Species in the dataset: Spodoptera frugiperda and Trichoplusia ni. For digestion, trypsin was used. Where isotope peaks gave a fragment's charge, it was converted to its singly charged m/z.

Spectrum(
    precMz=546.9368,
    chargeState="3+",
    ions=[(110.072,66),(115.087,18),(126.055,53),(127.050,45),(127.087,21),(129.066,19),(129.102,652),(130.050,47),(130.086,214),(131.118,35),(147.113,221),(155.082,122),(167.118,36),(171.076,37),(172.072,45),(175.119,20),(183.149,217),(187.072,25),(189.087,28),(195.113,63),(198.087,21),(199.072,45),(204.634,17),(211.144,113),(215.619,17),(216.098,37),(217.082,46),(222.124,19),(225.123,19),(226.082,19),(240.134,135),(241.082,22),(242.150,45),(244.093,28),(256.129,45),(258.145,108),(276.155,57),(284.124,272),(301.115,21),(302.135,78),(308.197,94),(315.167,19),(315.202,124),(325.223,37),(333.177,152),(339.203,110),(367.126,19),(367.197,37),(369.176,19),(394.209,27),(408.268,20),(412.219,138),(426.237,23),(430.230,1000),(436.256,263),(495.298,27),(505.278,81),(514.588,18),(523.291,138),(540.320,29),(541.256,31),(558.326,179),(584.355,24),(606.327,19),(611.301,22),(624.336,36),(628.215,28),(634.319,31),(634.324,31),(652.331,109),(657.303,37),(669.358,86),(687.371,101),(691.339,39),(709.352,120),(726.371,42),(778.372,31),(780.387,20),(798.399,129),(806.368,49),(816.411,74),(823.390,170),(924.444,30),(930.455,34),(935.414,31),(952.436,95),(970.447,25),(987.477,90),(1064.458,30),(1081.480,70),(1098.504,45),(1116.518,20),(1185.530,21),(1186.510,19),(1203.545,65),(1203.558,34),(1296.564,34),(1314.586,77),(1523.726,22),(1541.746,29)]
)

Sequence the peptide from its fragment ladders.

For the precursor at m/z 546.9368 in charge state 3+, the neutral mass is 1637.789 Da.

y ions read from the C-terminal end; the starting point is water plus a proton (19.018):
y1 147.113: +128.095 = K
y2 276.155: +129.042 = E
y3 333.177: +57.022 = G
y4 430.230: +97.053 = P
y5 558.326: +128.096 = K
y6 687.371: +129.045 = E
y7 816.411: +129.040 = E
y8 930.455: +114.044 = N
y9 987.477: +57.022 = G
y10 1116.518: +129.041 = E
y11 1203.545: +87.027 = S
y ion 1541.746: +338.201 = a gap (residues unknown)
End of the y ladder to MH+: 97.05 = P

b series, read from the N-terminus, starting from a proton (1.007):
b2 195.113: +194.106 = perhaps P + P
b3 308.197: +113.084 = L/I
b4 436.256: +128.059 = Q
b5 523.291: +87.035 = S
b6 652.331: +129.040 = E
b7 709.352: +57.021 = G
b8 823.390: +114.038 = N
b9 952.436: +129.046 = E
b10 1081.480: +129.044 = E

Across the two ladders, b 195.113 to the complement of y 1541.746: 97.06 = P

For the matched peptide, PPLQSEGNEEKPGEK, the calculated mass is 1637.790 Da. The ladders do not distinguish L from I.

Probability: 99%
Identified fragments:
127.09: int(PG-CO)
129.10: y1-H2O
130.09: y1-NH3
147.11: y1
155.08: int(PG)
167.12: a2
172.07: int(GN)
183.15: int(PL-CO)
187.07: int(EG)
189.09: int(SE-CO)
195.11: b2
198.09: int(QS-H2O)
199.07: int(SE-H2O)
211.14: int(PL)
215.62: y4 2+
216.10: int(QS)
217.08: int(SE)
226.08: int(NE-H2O)
242.15: int(LQ)
244.09: int(NE)
258.15: y2-H2O
276.16: y2
284.12: int(PGE)
301.12: int(EGN)
308.20: b3
315.17: y3-H2O
333.18: y3
339.20: int(PLQ)
412.22: y4-H2O
426.24: int(PLQS)
430.23: y4
436.26: b4
505.28: b5-H2O
514.59: y14 3+
523.29: b5
540.32: y5-H2O
558.33: y5
624.34: a6
634.32: b6-H2O
652.33: b6
657.30: y12-H2O 2+
669.36: y6-H2O
687.37: y6
691.34: b7-H2O
709.35: b7
798.40: y7-H2O
806.37: b8-NH3
816.41: y7
823.39: b8
924.44: a9
930.46: y8
935.41: b9-NH3
952.44: b9
970.45: y9-NH3
987.48: y9
1064.46: b10-NH3
1081.48: b10
1098.50: y10-H2O
1116.52: y10
1185.53: y11-H2O
1203.55: y11
1314.59: y12-NH3
1523.73: y14-H2O
1541.75: y14